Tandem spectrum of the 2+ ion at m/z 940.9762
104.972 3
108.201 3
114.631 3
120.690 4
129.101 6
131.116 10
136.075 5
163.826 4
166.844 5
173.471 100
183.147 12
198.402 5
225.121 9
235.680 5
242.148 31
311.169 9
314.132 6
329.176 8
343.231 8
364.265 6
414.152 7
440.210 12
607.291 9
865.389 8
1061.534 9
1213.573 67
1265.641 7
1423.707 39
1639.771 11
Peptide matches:
* LQSEPIPENWDTQPVK: high, 90%
Modified residues: none
Monoisotopic mass: 1879.9316 Da
Bond coverage: 5 of 15
Observed mass: 1879.938 Da
Residues the ladder does not order: L1-Q2, P5-I6, P7-Q13, P14-K16
Ion assignments:
104.972 3 none
108.201 3 none
114.631 3 none
120.690 4 none
129.101 6 y1-18
131.116 10 none
136.075 5 none
163.826 4 none
166.844 5 none
173.471 100 none
183.147 12 none
198.402 5 none
225.121 9 b2-17
235.680 5 none
242.148 31 b2
311.169 9 b3-18
314.132 6 internal SEP
329.176 8 b3
343.231 8 y3
364.265 6 none
414.152 7 none
440.210 12 b4-18
607.291 9 y10^2
865.389 8 none
1061.534 9 none
1213.573 67 y10
1265.641 7 none
1423.707 39 y12
1639.771 11 y14

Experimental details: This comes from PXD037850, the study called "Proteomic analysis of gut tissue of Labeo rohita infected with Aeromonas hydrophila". Sample organism: Labeo rohita. Recorded for this sample: material: intestine tissue; treatment: vehicle (PBS injection); time: 48 hours post infection. The digest was prepared with trypsin. Instrument and fragmentation method: Orbitrap Fusion, HCD.